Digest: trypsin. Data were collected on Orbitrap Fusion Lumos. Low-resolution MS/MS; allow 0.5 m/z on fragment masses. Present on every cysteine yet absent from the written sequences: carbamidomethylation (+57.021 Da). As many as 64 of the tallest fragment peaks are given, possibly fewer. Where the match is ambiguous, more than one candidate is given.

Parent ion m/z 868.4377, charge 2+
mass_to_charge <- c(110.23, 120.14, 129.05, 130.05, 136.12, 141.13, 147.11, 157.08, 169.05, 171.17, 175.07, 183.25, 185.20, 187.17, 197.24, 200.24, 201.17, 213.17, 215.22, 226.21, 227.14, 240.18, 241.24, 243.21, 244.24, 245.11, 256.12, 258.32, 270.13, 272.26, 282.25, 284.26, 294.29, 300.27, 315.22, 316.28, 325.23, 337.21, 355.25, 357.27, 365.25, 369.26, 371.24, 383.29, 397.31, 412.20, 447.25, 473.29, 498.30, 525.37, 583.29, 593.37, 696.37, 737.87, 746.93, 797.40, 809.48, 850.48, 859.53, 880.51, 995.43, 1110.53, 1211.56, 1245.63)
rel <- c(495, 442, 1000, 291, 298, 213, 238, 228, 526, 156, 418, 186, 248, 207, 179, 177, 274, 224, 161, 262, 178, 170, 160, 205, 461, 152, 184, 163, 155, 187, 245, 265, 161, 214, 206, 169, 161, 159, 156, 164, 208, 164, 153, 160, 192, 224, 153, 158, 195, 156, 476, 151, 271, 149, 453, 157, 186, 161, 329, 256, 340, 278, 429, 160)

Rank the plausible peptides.
1. KDPALTDDALITFCR (99%)

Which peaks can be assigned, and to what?
120.14 imm. F, 157.08 y1-H2O, 175.07 y1, 226.21 b2-H2O, 244.24 b2, 371.24 b7++, 412.20 b4, 498.30 y8++, 525.37 b5, 583.29 y4, 696.37 y5, 746.93 y13++, 809.48 y6, 859.53 p-H2O++, 880.51 y7, 995.43 y8, 1110.53 y9, 1211.56 y10

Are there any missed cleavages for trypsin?
The count is 1, after K1.